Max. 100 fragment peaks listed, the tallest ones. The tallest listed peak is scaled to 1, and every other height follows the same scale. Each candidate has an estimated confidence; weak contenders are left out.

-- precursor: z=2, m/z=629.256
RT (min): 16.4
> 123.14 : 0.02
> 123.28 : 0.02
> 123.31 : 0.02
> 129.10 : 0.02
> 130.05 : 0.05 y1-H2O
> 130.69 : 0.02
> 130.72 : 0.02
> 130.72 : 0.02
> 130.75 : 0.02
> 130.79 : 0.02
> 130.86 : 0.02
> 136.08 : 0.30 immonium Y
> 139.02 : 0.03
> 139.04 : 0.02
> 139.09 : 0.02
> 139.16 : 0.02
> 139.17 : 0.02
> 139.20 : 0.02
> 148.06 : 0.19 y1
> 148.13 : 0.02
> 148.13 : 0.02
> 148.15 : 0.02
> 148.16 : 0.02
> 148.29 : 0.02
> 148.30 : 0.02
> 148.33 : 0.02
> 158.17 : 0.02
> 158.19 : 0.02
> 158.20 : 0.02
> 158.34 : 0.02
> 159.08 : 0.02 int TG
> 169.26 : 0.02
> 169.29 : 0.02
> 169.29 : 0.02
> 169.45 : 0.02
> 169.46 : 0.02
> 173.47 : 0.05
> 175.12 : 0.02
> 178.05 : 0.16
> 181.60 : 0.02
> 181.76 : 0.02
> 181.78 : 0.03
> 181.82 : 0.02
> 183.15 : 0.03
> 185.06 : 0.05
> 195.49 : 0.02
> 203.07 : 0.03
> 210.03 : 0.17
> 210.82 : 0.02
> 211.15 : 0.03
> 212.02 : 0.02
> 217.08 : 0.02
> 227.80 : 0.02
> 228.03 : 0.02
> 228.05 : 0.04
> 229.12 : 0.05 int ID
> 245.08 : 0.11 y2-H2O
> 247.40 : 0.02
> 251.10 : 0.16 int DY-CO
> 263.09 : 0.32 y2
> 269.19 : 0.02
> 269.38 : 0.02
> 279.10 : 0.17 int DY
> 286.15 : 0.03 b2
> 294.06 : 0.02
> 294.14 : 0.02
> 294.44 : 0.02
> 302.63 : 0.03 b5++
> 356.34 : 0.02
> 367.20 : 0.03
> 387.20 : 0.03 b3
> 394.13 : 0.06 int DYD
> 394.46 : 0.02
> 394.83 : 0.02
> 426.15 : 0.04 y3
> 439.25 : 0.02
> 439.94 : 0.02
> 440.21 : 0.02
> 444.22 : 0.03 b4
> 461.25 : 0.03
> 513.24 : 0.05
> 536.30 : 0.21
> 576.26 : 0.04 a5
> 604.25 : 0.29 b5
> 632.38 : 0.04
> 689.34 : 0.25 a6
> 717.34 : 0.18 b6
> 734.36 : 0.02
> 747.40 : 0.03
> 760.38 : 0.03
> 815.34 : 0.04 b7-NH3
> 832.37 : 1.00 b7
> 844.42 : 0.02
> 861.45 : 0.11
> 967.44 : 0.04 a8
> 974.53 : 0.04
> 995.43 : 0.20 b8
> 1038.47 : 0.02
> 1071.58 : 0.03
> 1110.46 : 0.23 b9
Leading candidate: RETGC(cam)IDYDE [almost certain]
Chemical formula: C50H76N14O22S
Calculated mass: 1256.4979 Da
Backbone bonds with an ion: 8 of 9
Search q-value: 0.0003
Precursor neutral mass: 1256.497 Da

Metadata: The sample comes from Candidatus Kuenenia stuttgartensis. Sample conditions: run type: fraction series; strain: CSTR1; material: cell extract; extract: size exclusion fraction F18 (0.5 mL); fraction: F18. Proteolysis: trypsin. Acquisition details: instrument Orbitrap Fusion, fragmentation HCD.